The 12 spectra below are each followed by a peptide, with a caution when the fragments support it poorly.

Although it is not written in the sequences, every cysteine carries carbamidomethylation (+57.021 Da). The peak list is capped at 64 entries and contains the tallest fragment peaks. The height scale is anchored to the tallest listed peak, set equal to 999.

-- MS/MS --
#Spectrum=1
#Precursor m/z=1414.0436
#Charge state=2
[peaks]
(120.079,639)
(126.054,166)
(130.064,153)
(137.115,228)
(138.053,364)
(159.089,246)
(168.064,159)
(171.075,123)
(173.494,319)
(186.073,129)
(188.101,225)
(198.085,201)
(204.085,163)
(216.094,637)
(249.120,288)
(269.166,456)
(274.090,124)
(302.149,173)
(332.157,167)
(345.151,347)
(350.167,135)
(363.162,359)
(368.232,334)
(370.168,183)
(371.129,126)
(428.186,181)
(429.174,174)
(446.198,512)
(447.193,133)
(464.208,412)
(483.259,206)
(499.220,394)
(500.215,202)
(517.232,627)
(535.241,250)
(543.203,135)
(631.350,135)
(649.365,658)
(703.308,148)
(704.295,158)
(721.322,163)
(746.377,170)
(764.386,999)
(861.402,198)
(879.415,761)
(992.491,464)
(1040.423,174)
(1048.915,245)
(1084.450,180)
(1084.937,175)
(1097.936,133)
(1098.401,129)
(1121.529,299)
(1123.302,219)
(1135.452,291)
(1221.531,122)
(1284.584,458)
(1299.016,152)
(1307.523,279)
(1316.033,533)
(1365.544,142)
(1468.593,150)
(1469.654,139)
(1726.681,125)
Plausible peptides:
1. NTFTAWS(ph)DEES(ph)DYEIDDR(+10)DVNK(+8)	0.99
Assignments:
| m/z | ion |
|---|---|
| 269.166 | y2 |
| 368.232 | y3 |
| 483.259 | y4 |
| 649.365 | y5 |
| 764.386 | y6 |
| 879.415 | y7 |
| 992.491 | y8 |
| 1121.529 | y9 |
| 1284.584 | y10 |
| 216.094 | b2 |
| 363.162 | b3 |
| 464.208 | b4 |
| 535.241 | b5 |
| 721.322 | b6 |
| 137.115 | y1-H2O |
| 631.350 | y5-H2O |
| 746.377 | y6-H2O |
| 861.402 | y7-H2O |
| 1097.936 | y17-H3PO4++ |
| 198.085 | b2-H2O |
| 345.151 | b3-H2O |
| 446.198 | b4-H2O |
| 517.232 | b5-H2O |
| 703.308 | b6-H2O |
| 704.295 | b6-NH3 |
| 188.101 | a2 |
| 249.120 | TF internal |
| 332.157 | TFT-H2O internal |
| 350.167 | TFT internal |
| 120.079 | Imm-F |
| 159.089 | Imm-W |
| 447.193 | b4-H2O isotope |

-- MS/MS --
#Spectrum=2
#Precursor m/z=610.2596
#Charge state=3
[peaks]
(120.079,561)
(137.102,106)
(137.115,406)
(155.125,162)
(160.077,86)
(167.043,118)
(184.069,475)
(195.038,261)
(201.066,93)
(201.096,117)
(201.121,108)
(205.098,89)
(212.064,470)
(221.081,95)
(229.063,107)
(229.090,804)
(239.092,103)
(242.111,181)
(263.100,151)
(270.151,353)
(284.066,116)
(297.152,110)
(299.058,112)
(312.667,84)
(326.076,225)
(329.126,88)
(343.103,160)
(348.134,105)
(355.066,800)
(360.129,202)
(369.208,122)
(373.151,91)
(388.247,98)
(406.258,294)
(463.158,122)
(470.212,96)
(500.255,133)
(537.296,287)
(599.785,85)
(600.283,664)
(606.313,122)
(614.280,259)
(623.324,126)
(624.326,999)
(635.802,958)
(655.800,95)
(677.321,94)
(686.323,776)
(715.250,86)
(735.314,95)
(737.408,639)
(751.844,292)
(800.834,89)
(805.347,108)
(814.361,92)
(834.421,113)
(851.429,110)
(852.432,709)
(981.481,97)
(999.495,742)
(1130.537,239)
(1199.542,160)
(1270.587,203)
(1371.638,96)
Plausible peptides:
1. NNMTAS(ph)MFDLSMK(+8)DK(+8)	0.99
Assignments:
| m/z | ion |
|---|---|
| 155.125 | y1 |
| 270.151 | y2 |
| 406.258 | y3 |
| 537.296 | y4 |
| 624.326 | y5 |
| 312.667 | y5++ |
| 737.408 | y6 |
| 369.208 | y6++ |
| 852.432 | y7 |
| 999.495 | y8 |
| 500.255 | y8++ |
| 1130.537 | y9 |
| 735.314 | y12++ |
| 800.834 | y13++ |
| 229.090 | b2 |
| 360.129 | b3 |
| 137.115 | y1-H2O |
| 388.247 | y3-H2O |
| 606.313 | y5-H2O |
| 834.421 | y7-H2O |
| 600.283 | y10-H3PO4++ |
| 1270.587 | y11-H3PO4 |
| 635.802 | y11-H3PO4++ |
| 1371.638 | y12-H3PO4 |
| 686.323 | y12-H3PO4++ |
| 751.844 | y13-H3PO4++ |
| 212.064 | b2-NH3 |
| 343.103 | b3-NH3 |
| 201.096 | a2 |
| 201.121 | LS internal |
| 263.100 | FD internal |
| 470.212 | SMK(+8)D internal |
| 120.079 | Imm-F |

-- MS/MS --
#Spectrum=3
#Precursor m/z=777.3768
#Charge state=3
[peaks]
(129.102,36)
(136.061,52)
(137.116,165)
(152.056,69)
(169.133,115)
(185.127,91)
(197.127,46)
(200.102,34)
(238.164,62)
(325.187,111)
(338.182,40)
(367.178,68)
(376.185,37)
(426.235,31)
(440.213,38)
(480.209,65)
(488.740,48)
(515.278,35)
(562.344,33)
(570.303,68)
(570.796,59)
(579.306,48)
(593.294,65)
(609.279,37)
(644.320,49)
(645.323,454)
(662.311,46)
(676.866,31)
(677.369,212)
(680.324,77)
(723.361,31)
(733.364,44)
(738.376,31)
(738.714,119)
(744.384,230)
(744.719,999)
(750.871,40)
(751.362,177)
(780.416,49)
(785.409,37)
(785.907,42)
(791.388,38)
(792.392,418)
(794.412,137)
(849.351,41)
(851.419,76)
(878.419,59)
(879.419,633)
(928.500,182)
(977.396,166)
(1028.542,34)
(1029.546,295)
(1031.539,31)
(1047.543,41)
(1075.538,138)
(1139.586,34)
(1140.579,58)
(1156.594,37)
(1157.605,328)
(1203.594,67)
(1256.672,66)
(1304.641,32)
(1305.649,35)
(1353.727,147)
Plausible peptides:
1. S(ph)R(+10)EDLSAQPVQTK(+8)FPAYER(+10)	0.95
Assignments:
| m/z | ion |
|---|---|
| 185.127 | y1 |
| 645.323 | y5 |
| 792.392 | y6 |
| 928.500 | y7 |
| 1029.546 | y8 |
| 515.278 | y8++ |
| 1157.605 | y9 |
| 579.306 | y9++ |
| 1256.672 | y10 |
| 1353.727 | y11 |
| 677.369 | y11++ |
| 977.396 | b8 |
| 1139.586 | y9-H2O |
| 1140.579 | y9-NH3 |
| 570.303 | y9-H2O++ |
| 570.796 | y9-NH3++ |
| 480.209 | b4-H3PO4 |
| 593.294 | b5-H3PO4 |
| 680.324 | b6-H3PO4 |
| 751.362 | b7-H3PO4 |
| 376.185 | b7-H3PO4++ |
| 879.419 | b8-H3PO4 |
| 440.213 | b8-H3PO4++ |
| 488.740 | b9-H3PO4++ |
| 1075.538 | b10-H3PO4 |
| 1203.594 | b11-H3PO4 |
| 1304.641 | b12-H3PO4 |
| 794.412 | b14-H3PO4++ |
| 744.719 | precursor-H3PO4+++ |
| 169.133 | PV-CO internal |
| 197.127 | PV internal |
| 200.102 | AQ internal |
| 238.164 | TK(+8) internal |
| 325.187 | QPV internal |
| 426.235 | PVQT internal |
| 562.344 | PVQTK(+8) internal |
| 1305.649 | b12-H3PO4 isotope |

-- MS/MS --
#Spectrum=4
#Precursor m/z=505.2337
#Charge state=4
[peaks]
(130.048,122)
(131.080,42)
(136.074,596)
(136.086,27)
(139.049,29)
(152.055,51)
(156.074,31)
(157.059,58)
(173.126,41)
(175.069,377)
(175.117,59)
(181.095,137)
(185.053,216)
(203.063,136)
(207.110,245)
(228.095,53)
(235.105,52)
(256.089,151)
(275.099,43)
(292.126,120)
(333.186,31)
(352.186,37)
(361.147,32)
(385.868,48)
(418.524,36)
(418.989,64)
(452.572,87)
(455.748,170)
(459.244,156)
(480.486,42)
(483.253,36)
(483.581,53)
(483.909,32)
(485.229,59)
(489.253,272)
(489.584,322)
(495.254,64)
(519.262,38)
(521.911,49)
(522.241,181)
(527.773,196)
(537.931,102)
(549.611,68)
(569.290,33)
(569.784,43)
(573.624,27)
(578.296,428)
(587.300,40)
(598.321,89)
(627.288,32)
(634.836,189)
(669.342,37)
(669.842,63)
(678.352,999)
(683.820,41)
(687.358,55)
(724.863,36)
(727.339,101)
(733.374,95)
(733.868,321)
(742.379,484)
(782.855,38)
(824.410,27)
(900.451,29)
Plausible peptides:
1. DSAYQSITHYRPVS(ph)ASR	0.85
2. DSAYQSITHYRPVSAS(ph)R	0.15
Assignments, taking the likeliest candidate:
| m/z | ion |
|---|---|
| 175.117 | y1 |
| 333.186 | y3 |
| 627.288 | y10++ |
| 418.524 | y10+++ |
| 683.820 | y11++ |
| 727.339 | y12++ |
| 485.229 | y12+++ |
| 203.063 | b2 |
| 598.321 | y6-H3PO4 |
| 459.244 | y8-H3PO4++ |
| 527.773 | y9-H3PO4++ |
| 578.296 | y10-H3PO4++ |
| 634.836 | y11-H3PO4++ |
| 678.352 | y12-H3PO4++ |
| 742.379 | y13-H3PO4++ |
| 782.855 | y13-NH3++ |
| 185.053 | b2-H2O |
| 256.089 | b3-H2O |
| 175.069 | a2 |
| 207.110 | AY-CO internal |
| 235.105 | AY internal |
| 292.126 | YQ internal |
| 136.074 | Imm-Y |

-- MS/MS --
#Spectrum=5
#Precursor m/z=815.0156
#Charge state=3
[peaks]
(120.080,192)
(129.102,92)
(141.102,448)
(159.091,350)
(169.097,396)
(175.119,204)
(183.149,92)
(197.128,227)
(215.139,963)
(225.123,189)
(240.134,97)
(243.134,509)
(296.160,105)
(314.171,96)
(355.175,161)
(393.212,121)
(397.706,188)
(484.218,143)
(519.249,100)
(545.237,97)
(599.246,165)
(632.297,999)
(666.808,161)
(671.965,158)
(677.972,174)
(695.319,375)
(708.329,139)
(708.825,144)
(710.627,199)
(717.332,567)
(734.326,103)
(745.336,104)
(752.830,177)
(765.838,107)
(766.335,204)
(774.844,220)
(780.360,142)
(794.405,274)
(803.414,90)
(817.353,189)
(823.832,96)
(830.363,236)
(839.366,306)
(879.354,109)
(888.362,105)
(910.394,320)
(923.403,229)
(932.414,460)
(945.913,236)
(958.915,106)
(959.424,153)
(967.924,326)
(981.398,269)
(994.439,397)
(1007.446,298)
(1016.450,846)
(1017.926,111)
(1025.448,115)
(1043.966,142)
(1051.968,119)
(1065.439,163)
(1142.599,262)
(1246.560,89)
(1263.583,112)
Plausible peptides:
1. ELAPAWEDTS(ph)PEQDNRYWR	0.98
Assignments:
| m/z | ion |
|---|---|
| 175.119 | y1 |
| 794.405 | y5 |
| 397.706 | y5++ |
| 519.249 | y7++ |
| 1263.583 | y9 |
| 632.297 | y9++ |
| 823.832 | y12++ |
| 888.362 | y13++ |
| 981.398 | y14++ |
| 1065.439 | y16++ |
| 710.627 | y16+++ |
| 243.134 | b2 |
| 314.171 | b3 |
| 1246.560 | y9-NH3 |
| 666.808 | y10-H3PO4++ |
| 717.332 | y11-H3PO4++ |
| 774.844 | y12-H3PO4++ |
| 839.366 | y13-H3PO4++ |
| 879.354 | y13-H2O++ |
| 932.414 | y14-H3PO4++ |
| 967.924 | y15-H3PO4++ |
| 1016.450 | y16-H3PO4++ |
| 1051.968 | y17-H3PO4++ |
| 225.123 | b2-H2O |
| 296.160 | b3-H2O |
| 393.212 | b4-H2O |
| 215.139 | a2 |
| 141.102 | AP-CO internal |
| 169.097 | AP internal |
| 240.134 | APA internal |
| 355.175 | PAW internal |
| 484.218 | PAWE internal |
| 599.246 | PAWED internal |
| 159.091 | Imm-W |

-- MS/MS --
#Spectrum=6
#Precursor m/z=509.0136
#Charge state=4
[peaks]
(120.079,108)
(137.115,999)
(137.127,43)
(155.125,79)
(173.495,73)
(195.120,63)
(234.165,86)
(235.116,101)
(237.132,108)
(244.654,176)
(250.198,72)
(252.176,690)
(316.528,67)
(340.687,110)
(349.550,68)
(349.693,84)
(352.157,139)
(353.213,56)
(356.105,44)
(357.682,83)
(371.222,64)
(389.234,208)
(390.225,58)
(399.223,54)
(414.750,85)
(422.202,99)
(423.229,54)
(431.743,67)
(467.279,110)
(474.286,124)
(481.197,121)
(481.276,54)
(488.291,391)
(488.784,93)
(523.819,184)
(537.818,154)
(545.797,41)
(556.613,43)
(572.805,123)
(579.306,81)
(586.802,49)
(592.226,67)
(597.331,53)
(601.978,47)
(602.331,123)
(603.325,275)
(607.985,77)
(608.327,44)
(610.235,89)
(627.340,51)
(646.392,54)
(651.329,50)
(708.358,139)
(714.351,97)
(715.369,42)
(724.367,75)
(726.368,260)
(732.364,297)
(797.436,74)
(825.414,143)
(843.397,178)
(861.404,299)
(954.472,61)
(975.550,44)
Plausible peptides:
1. LK(+8)ETR(+10)IS(ph)FVEEDVHPK(+8)	0.95
Assignments:
| m/z | ion |
|---|---|
| 155.125 | y1 |
| 252.176 | y2 |
| 389.234 | y3 |
| 195.120 | y3++ |
| 244.654 | y4++ |
| 603.325 | y5 |
| 732.364 | y6 |
| 861.404 | y7 |
| 250.198 | b2 |
| 646.392 | b5 |
| 586.802 | b9++ |
| 651.329 | b10++ |
| 137.115 | y1-H2O |
| 234.165 | y2-H2O |
| 371.222 | y3-H2O |
| 714.351 | y6-H2O |
| 357.682 | y6-H2O++ |
| 843.397 | y7-H2O |
| 422.202 | y7-H2O++ |
| 414.750 | b7-H3PO4++ |
| 975.550 | b8-H3PO4 |
| 537.818 | b9-H3PO4++ |
| 602.331 | b10-H3PO4++ |
| 724.367 | b12-H3PO4++ |
| 235.116 | HP internal |
| 237.132 | VH internal |
| 352.157 | DVH internal |
| 481.197 | EDVH internal |
| 120.079 | Imm-F |

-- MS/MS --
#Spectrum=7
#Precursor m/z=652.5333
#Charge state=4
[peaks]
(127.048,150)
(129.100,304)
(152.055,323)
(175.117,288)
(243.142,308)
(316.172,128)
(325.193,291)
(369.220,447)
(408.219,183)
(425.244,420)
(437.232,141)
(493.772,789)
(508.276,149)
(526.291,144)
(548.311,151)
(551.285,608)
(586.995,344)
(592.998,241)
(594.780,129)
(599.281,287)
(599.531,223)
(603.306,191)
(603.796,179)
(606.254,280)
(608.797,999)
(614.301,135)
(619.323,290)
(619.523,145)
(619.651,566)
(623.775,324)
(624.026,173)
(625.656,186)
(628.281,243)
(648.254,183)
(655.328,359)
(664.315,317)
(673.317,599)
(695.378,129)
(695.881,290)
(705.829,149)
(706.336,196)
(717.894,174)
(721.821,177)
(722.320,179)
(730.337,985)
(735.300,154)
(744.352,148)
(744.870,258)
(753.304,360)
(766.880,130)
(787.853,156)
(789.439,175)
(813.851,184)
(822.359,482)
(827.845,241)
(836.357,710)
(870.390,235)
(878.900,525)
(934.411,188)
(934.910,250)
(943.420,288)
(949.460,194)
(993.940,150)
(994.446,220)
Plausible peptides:
1. KNS(ph)ITEIS(ph)DNEDDLLEYHRR	0.98
Assignments:
| m/z | ion |
|---|---|
| 175.117 | y1 |
| 316.172 | y4++ |
| 437.232 | y6++ |
| 493.772 | y7++ |
| 551.285 | y8++ |
| 608.797 | y9++ |
| 673.317 | y10++ |
| 730.337 | y11++ |
| 787.853 | y12++ |
| 243.142 | b2 |
| 753.304 | b6 |
| 614.301 | y4-NH3 |
| 664.315 | y10-H2O++ |
| 721.821 | y11-NH3++ |
| 822.359 | y13-H3PO4++ |
| 878.900 | y14-H3PO4++ |
| 943.420 | y15-H3PO4++ |
| 993.940 | y16-H3PO4++ |
| 425.244 | b4-H3PO4 |
| 526.291 | b5-H3PO4 |
| 606.254 | b5-H2O |
| 655.328 | b6-H3PO4 |
| 735.300 | b6-H2O |
| 722.320 | y11-NH3++ isotope |
| 994.446 | y16-H3PO4++ isotope |

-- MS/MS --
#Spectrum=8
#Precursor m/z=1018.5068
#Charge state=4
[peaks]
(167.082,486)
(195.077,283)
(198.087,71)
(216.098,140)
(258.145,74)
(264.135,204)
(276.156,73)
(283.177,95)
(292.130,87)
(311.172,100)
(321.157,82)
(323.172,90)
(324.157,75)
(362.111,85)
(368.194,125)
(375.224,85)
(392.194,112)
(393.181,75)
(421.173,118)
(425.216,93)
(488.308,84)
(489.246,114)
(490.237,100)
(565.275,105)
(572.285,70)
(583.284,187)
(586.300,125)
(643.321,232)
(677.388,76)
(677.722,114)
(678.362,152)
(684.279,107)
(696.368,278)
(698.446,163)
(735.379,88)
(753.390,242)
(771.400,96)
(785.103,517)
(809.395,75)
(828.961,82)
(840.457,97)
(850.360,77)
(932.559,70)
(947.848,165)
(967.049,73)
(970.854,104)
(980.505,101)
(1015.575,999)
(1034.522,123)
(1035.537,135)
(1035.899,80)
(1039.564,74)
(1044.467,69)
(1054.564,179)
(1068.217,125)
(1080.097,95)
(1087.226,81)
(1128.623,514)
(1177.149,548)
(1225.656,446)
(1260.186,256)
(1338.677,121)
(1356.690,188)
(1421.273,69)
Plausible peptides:
1. GGTLGGGTLGPPS(ph)PPGAPS(ph)PPEPGGEIELVFRPHPLLVEK	0.85
Assignments:
| m/z | ion |
|---|---|
| 276.156 | y2 |
| 375.224 | y3 |
| 488.308 | y4 |
| 698.446 | y6 |
| 932.559 | y8 |
| 967.049 | y17++ |
| 1015.575 | y18++ |
| 677.388 | y18+++ |
| 1080.097 | y19++ |
| 1128.623 | y20++ |
| 1177.149 | y21++ |
| 785.103 | y21+++ |
| 980.505 | y27+++ |
| 1338.677 | y39+++ |
| 216.098 | b3 |
| 771.400 | b10 |
| 258.145 | y2-H2O |
| 1260.186 | y23-H3PO4++ |
| 1421.273 | y27-H3PO4++ |
| 198.087 | b3-H2O |
| 311.172 | b4-H2O |
| 368.194 | b5-H2O |
| 425.216 | b6-H2O |
| 583.284 | b8-H2O |
| 696.368 | b9-H2O |
| 753.390 | b10-H2O |
| 1034.522 | b13-H3PO4 |
| 1356.690 | b17-H3PO4 |
| 323.172 | PPGA internal |
| 324.157 | PPE internal |
| 362.111 | PPS(ph) internal |
| 677.722 | y18+++ isotope |
| 1035.537 | b13-H3PO4 isotope |

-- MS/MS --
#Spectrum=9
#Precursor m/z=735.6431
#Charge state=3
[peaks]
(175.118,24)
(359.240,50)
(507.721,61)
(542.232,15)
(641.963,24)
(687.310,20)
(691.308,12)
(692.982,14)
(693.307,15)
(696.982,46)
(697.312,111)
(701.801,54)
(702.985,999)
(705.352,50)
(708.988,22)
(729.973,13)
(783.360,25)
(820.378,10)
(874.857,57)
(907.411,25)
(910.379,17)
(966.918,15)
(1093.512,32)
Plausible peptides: no peptide assigned

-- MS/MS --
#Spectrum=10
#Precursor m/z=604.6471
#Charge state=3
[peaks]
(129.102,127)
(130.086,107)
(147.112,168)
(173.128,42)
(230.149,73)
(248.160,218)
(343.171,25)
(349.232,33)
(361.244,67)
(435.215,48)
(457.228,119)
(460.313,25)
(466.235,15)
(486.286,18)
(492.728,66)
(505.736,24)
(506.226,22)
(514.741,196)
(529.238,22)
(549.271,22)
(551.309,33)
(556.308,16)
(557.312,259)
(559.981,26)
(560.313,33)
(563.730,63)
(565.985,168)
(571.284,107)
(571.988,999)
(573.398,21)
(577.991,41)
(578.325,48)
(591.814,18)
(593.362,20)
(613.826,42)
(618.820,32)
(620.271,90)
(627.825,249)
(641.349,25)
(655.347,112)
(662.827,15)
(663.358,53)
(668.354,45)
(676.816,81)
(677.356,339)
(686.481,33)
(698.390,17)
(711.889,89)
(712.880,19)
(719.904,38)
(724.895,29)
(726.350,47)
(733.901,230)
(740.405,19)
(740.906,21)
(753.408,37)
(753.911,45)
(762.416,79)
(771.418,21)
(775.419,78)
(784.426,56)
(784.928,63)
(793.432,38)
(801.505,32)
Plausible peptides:
1. STS(ph)RDRLDDIIVLTK	0.45
2. S(ph)TSRDRLDDIIVLTK	0.35
3. ST(ph)SRDRLDDIIVLTK	0.15
Assignments, taking the likeliest candidate:
| m/z | ion |
|---|---|
| 147.112 | y1 |
| 248.160 | y2 |
| 361.244 | y3 |
| 460.313 | y4 |
| 573.398 | y5 |
| 686.481 | y6 |
| 801.505 | y7 |
| 593.362 | y10++ |
| 486.286 | y12+++ |
| 563.730 | b9++ |
| 620.271 | b10++ |
| 676.816 | b11++ |
| 726.350 | b12++ |
| 129.102 | y1-H2O |
| 130.086 | y1-NH3 |
| 230.149 | y2-H2O |
| 529.238 | b5-H3PO4 |
| 343.171 | b6-H3PO4++ |
| 457.228 | b8-H3PO4++ |
| 514.741 | b9-H3PO4++ |
| 571.284 | b10-H3PO4++ |
| 627.825 | b11-H3PO4++ |
| 677.356 | b12-H3PO4++ |
| 733.901 | b13-H3PO4++ |
| 784.426 | b14-H3PO4++ |
| 571.988 | precursor-H3PO4+++ |
| 784.928 | b14-H3PO4++ isotope |

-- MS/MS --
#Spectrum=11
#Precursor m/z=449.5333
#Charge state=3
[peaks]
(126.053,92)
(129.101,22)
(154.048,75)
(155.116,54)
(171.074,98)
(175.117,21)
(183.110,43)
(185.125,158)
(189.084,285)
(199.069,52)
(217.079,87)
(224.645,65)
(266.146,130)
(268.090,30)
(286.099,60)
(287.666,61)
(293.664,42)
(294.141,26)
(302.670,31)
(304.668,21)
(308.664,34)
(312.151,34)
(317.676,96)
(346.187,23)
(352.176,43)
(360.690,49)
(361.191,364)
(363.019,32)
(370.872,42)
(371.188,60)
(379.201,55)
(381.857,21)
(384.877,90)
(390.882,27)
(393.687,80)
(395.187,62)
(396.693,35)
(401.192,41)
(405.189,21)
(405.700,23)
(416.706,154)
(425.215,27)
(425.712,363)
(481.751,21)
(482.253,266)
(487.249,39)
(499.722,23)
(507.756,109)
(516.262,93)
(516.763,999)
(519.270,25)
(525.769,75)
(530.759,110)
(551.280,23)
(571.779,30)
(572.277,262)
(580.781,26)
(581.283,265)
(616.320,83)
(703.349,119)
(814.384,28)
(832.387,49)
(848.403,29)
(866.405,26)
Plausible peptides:
1. SES(ph)LESPR(+10)GER(+10)	0.95
Assignments:
| m/z | ion |
|---|---|
| 185.125 | y1 |
| 371.188 | y3 |
| 317.676 | y5++ |
| 361.191 | y6++ |
| 425.712 | y7++ |
| 482.253 | y8++ |
| 217.079 | b2 |
| 416.706 | y7-H2O++ |
| 516.763 | y9-H3PO4++ |
| 581.283 | y10-H3PO4++ |
| 199.069 | b2-H2O |
| 286.099 | b3-H3PO4 |
| 189.084 | a2 |

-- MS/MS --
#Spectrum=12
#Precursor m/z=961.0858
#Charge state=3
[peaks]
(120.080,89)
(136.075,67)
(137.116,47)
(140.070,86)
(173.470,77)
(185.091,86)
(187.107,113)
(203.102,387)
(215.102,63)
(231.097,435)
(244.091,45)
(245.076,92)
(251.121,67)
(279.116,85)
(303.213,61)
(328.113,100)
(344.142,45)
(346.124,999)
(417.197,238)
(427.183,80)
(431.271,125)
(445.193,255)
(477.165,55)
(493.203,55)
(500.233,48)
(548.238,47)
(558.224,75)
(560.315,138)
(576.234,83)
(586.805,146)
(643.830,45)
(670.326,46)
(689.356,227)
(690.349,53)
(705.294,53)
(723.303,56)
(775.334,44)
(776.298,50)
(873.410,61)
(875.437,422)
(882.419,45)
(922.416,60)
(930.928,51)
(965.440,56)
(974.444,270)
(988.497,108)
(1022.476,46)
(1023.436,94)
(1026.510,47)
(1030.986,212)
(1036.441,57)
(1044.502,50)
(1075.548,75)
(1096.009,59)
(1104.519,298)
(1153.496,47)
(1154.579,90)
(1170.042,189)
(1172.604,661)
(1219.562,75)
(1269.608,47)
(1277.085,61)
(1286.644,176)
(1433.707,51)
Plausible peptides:
1. TEDVMFISDNES(ph)FNPSLWEEQRK	0.85
2. TEDVMFIS(ph)DNESFNPSLWEEQRK	0.15
Assignments, taking the likeliest candidate:
| m/z | ion |
|---|---|
| 303.213 | y2 |
| 431.271 | y3 |
| 560.315 | y4 |
| 689.356 | y5 |
| 875.437 | y6 |
| 1075.548 | y8 |
| 1172.604 | y9 |
| 586.805 | y9++ |
| 1286.644 | y10 |
| 643.830 | y10++ |
| 1433.707 | y11 |
| 922.416 | y14++ |
| 1023.436 | y16++ |
| 1153.496 | y18++ |
| 231.097 | b2 |
| 346.124 | b3 |
| 445.193 | b4 |
| 576.234 | b5 |
| 723.303 | b6 |
| 1154.579 | y9-H2O |
| 1269.608 | y10-NH3 |
| 873.410 | y14-H3PO4++ |
| 930.928 | y15-H3PO4++ |
| 974.444 | y16-H3PO4++ |
| 1030.986 | y17-H3PO4++ |
| 1104.519 | y18-H3PO4++ |
| 1170.042 | y19-H3PO4++ |
| 1219.562 | y20-H3PO4++ |
| 1277.085 | y21-H3PO4++ |
| 328.113 | b3-H2O |
| 427.183 | b4-H2O |
| 558.224 | b5-H2O |
| 705.294 | b6-H2O |
| 203.102 | a2 |
| 417.197 | a4 |
| 548.238 | a5 |
| 185.091 | PS internal |
| 187.107 | DV-CO internal |
| 215.102 | DV internal |
| 244.091 | NE internal |
| 245.076 | ED internal |
| 251.121 | MF-CO internal |
| 279.116 | MF internal |
| 344.142 | EDV internal |
| 493.203 | DVMF internal |
| 120.080 | Imm-F |
| 690.349 | y5 isotope |

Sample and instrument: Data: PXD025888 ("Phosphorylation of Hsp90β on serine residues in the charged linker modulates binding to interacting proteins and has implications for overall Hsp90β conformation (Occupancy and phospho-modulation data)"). Sample from Homo sapiens. The peptides were measured on Orbitrap Fusion.